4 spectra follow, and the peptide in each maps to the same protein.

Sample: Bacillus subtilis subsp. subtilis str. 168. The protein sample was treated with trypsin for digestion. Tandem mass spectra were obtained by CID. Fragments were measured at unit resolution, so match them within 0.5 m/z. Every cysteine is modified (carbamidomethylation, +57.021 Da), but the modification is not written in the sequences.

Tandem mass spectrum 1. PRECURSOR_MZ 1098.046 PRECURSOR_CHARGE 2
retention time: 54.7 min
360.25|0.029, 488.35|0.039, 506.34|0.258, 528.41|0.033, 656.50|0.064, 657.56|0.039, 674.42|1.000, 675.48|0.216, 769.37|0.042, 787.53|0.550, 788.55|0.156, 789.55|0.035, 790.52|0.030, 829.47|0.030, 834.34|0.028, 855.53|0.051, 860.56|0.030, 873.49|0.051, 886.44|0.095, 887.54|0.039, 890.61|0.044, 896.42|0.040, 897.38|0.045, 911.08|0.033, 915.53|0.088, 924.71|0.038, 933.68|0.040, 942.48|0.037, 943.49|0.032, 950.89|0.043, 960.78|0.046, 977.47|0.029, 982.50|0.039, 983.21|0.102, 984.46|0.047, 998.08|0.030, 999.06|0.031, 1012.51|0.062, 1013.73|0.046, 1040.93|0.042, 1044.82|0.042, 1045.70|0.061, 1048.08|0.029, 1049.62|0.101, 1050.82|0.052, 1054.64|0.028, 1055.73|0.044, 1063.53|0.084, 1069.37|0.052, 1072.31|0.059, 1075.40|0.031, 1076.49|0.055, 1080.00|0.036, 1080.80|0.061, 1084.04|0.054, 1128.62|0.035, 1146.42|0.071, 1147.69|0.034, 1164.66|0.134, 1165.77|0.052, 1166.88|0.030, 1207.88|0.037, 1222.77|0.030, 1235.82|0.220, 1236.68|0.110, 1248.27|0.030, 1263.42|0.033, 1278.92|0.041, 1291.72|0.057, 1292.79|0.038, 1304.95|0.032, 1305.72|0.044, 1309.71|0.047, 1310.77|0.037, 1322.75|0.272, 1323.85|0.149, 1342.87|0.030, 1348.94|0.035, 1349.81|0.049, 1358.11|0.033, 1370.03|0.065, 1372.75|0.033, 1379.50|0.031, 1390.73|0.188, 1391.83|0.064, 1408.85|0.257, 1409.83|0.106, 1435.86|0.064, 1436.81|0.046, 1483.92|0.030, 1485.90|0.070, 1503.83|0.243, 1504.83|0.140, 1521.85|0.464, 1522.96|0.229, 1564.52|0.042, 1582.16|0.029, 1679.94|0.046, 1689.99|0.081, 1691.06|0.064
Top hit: SLVSEDELSADYVIPAPFDK - 0.99
Fragment annotation:
y4 506.34
y6-H2O 656.50
y6 674.42
y6 isotope 675.48
y7 787.53
y7 isotope 788.55
b8-H2O 855.53
b8 873.49
y8 886.44
y8 isotope 887.54
b9-H2O 942.48
y18^2+ 998.08
y9 1049.62
y9 isotope 1050.82
y19^2+ 1054.64
b11-H2O 1128.62
y10-NH3 1147.69
y10 1164.66
y10 isotope 1165.77
y11 1235.82
y11 isotope 1236.68
b12-H2O 1291.72
b12-H2O isotope 1292.79
y12-NH3 1305.72
b12 1309.71
b12 isotope 1310.77
y12 1322.75
y12 isotope 1323.85
b13-H2O 1390.73
b13-H2O isotope 1391.83
b13 1408.85
b13 isotope 1409.83
y13 1435.86
y13 isotope 1436.81
b14-H2O 1503.83
b14-H2O isotope 1504.83
b14 1521.85
b14 isotope 1522.96
y15 1679.94
b16 1689.99
b16 isotope 1691.06

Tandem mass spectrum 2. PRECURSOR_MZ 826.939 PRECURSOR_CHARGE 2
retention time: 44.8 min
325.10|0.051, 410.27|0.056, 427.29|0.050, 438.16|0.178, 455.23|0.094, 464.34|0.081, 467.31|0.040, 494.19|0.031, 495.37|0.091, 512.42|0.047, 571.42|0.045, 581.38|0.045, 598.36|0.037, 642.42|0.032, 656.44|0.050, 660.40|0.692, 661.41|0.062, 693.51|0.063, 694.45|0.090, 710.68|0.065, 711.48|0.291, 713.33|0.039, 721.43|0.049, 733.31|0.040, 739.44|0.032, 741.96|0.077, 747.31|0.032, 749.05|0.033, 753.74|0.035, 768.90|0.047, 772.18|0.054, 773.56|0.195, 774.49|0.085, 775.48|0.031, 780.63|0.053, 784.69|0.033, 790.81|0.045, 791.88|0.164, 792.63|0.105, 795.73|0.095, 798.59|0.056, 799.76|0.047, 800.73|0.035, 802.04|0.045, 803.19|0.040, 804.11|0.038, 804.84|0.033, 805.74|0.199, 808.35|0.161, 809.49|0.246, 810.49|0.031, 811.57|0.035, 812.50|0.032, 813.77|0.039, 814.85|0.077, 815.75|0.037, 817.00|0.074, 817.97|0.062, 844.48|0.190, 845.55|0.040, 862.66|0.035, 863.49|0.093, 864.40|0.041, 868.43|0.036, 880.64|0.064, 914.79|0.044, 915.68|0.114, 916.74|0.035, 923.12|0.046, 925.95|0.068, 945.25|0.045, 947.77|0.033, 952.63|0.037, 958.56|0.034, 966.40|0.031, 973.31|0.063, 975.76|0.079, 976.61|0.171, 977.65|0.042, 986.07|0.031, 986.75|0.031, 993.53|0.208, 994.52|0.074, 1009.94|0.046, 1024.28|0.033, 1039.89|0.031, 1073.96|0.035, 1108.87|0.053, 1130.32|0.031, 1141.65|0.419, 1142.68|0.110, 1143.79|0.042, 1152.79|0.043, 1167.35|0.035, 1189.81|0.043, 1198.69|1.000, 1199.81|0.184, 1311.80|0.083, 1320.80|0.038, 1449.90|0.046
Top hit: GLGNIGPEAALPVMEGK - 0.99
Fragment annotation:
a5 427.29
b5-NH3 438.16
b5 455.23
y4 464.34
b6-NH3 495.37
b6 512.42
a7 581.38
y6-H2O 642.42
y6 660.40
y6 isotope 661.41
b8-NH3 721.43
y7 773.56
y7 isotope 774.49
b9 809.49
b9 isotope 810.49
y8 844.48
y8 isotope 845.55
b10-NH3 863.49
b10-NH3 isotope 864.40
b10 880.64
y9 915.68
y9 isotope 916.74
b11-NH3 976.61
b11-NH3 isotope 977.65
b11 993.53
b11 isotope 994.52
y11 1141.65
y11 isotope 1142.68
b13 1189.81
y12 1198.69
y12 isotope 1199.81
y13 1311.80
b14 1320.80
b15 1449.90

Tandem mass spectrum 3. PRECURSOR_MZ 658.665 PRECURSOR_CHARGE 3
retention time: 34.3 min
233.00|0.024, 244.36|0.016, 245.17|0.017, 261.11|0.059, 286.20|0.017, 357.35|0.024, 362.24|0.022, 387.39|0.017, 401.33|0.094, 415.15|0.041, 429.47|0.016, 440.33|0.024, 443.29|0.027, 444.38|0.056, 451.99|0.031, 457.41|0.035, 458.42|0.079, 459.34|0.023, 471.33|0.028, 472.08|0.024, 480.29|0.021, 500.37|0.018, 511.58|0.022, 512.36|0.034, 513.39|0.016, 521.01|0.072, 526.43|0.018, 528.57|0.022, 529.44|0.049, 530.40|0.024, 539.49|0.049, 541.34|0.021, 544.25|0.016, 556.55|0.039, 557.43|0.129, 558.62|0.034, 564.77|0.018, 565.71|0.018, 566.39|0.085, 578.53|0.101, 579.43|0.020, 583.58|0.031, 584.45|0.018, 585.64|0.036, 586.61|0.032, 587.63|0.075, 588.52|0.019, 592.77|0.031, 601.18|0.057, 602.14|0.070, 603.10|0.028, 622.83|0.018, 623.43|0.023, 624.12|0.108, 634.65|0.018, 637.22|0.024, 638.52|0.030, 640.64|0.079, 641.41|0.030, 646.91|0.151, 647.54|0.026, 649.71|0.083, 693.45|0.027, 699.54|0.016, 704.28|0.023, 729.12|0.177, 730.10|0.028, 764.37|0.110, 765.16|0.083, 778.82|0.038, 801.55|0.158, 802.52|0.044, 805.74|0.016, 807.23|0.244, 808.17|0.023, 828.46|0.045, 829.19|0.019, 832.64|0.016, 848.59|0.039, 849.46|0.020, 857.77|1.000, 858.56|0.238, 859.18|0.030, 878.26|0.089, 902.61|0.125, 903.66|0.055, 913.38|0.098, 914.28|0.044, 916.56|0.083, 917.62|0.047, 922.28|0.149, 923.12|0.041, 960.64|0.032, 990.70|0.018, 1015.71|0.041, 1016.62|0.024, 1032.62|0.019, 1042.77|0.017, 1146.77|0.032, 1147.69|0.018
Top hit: METGVARITVDPEEVAEK - 0.99
Fragment annotation:
b2 261.11
b3 362.24
b4-H2O or y7^2+ 401.33
y5-H2O 557.43
y5-H2O isotope 558.62
y16-H2O^3+ or y16-NH3^3+ 566.39
b11-H2O^2+ 578.53
y12^2+ 693.45
y13^2+ 729.12
y7 801.55
y7 isotope 802.52
y15^2+ 807.23
y16^2+ 857.77
y17-H2O^2+ or y17-NH3^2+ 913.38
y8 916.56
y8 isotope 917.62
y17^2+ 922.28
y9 1015.71
y9 isotope 1016.62

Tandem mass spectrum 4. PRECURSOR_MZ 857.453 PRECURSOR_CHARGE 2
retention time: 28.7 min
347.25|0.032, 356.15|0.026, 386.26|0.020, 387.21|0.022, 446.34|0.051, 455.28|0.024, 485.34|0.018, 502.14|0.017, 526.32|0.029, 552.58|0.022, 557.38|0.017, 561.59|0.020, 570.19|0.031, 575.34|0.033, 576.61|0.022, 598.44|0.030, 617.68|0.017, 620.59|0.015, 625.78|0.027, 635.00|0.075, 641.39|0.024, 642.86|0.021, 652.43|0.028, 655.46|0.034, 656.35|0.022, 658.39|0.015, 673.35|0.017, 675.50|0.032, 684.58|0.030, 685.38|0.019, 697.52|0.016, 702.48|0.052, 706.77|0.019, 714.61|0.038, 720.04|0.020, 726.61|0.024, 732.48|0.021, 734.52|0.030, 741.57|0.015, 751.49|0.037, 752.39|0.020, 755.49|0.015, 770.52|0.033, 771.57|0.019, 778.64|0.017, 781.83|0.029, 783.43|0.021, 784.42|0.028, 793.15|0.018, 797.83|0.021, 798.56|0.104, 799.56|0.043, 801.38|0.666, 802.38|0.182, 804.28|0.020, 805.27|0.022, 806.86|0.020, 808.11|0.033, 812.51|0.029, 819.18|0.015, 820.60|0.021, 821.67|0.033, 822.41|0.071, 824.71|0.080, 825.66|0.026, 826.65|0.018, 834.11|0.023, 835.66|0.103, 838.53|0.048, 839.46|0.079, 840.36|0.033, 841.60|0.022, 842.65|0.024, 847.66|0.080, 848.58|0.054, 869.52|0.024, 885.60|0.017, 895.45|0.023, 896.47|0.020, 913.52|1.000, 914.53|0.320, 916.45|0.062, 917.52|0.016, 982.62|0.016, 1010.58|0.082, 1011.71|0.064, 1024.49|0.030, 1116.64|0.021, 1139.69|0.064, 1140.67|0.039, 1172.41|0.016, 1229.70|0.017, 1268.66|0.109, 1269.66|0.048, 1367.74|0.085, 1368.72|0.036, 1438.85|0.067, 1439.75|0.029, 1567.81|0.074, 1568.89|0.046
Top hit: TGVARITVDPEEVAEK - 0.99
Fragment annotation:
y3 347.25
y4 446.34
b5 485.34
y5 575.34
b6 598.44
a8 770.52
y7-H2O 783.43
b8 798.56
b8 isotope 799.56
y7 801.38
y7 isotope 802.38
b9-H2O 895.45
b9 913.52
b9 isotope 914.53
y8 916.45
y8 isotope 917.52
b10 1010.58
b10 isotope 1011.71
y10 1116.64
b11 1139.69
b11 isotope 1140.67
b12 1268.66
b12 isotope 1269.66
b13 1367.74
b15 1567.81
b15 isotope 1568.89

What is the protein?
Bifunctional malic/malolactic enzyme (ytsJ, O34962).

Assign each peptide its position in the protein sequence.
GLGNIGPEAALPVMEGK (75-91), SLVSEDELSADYVIPAPFDK (350-369), METGVARITVDPEEVAEK (384-401), TGVARITVDPEEVAEK (386-401).

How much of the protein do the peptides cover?
The peptides include 55 of the 410 residues of the protein (13%).